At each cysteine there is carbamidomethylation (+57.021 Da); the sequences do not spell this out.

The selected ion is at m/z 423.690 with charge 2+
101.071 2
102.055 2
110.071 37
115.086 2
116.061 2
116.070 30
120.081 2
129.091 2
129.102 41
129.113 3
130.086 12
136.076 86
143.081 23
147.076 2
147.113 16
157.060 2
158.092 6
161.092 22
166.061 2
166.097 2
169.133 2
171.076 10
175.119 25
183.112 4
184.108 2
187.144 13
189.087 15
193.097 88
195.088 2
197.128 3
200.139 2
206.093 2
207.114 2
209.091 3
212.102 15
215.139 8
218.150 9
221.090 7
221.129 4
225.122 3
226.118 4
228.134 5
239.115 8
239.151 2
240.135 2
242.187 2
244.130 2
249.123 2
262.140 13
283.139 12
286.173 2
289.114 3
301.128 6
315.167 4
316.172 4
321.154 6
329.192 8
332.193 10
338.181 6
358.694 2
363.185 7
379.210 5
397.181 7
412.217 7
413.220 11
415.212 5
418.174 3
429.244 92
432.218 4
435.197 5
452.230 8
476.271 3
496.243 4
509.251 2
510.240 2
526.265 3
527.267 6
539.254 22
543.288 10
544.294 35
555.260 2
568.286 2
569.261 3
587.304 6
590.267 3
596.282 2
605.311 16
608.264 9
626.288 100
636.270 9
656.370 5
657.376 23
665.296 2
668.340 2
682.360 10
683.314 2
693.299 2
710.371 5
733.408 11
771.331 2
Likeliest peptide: GYSSNYR
Probability: 95%
Explained intensity: 34%
Bonds covered: 5 of 6
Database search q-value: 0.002
Marked peaks: 129.113 [immonium R] | 136.076 [immonium Y] | 158.092 [y(1)-NH3] | 175.119 [y(1)] | 193.097 [a(2)] | 221.090 [b(2)] | 289.114 [int SSN] | 321.154 [y(2)-NH3] | 338.181 [y(2)] | 435.197 [y(3)-NH3] | 452.230 [y(3)] | 539.254 [y(4)] | 626.288 [y(5)] | 771.331 [y(6)-H2O]

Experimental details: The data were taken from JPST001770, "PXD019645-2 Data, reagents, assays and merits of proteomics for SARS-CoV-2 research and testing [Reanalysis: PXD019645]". The study provides deep-scale proteomes of cell lines used in SARS-CoV-2 research (Calu-3, Caco-2, ACE2-transfected A549 and Vero E6) and follows proteome changes in Vero E6 cells on viral infection. It also builds spectral libraries for DIA and PRM assays of SARS-CoV-2 proteins. For digestion, trypsin was used. The spectra were recorded on Orbitrap Fusion Lumos.